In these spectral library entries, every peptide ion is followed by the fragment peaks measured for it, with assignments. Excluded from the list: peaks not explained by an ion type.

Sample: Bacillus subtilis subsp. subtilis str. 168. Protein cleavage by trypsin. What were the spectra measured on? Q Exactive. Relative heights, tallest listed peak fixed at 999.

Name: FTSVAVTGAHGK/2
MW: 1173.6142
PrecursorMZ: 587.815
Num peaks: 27
110.072 107 imm H
120.081 808 imm F
129.102 46 y1-18
143.118 43 int(VA-28)
147.113 41 y1
171.113 40 int(VA)
187.108 107 y2-17
195.088 43 int(HG)
204.135 127 y2
221.129 650 a2
231.113 324 b2-18
240.134 41 int(SVA-18)
249.123 316 b2
258.146 110 int(SVA)
318.145 574 b3-18
336.155 55 b3
341.193 389 y3
359.191 56 int(TSVA)
367.172 47 int(TGAH)
412.230 42 y4
417.215 99 b4-18
469.251 246 y5
669.369 385 y7
722.396 44 y8-18
740.407 999 y8
839.479 161 y9
926.507 643 y10
How sure: 99%

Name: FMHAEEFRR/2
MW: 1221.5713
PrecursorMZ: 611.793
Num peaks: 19
110.072 152 imm H
112.088 24 imm R-17
120.081 18 imm F
175.119 138 y1
251.121 48 a2
416.176 71 b3
464.226 84 y7-17^2
467.187 10 int(HAEE)
478.288 18 y3
487.218 13 b4
529.749 12 y8-17^2
607.331 17 y4
745.298 11 b6
790.391 27 y6-17
807.414 15 y6
927.447 15 y7-17
944.471 139 y7
1075.520 43 y8
1222.584 999 precursor
How sure: 99%

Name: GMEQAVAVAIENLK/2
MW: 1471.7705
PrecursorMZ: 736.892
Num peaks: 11
102.055 323 imm E
147.113 553 y1
161.074 960 a2
189.069 999 b2
240.098 891 int(EQ-18)
258.107 701 int(EQ)
517.208 344 b5
687.405 437 y6
786.470 737 y7
956.577 665 y9
1027.603 384 y10
How sure: 99%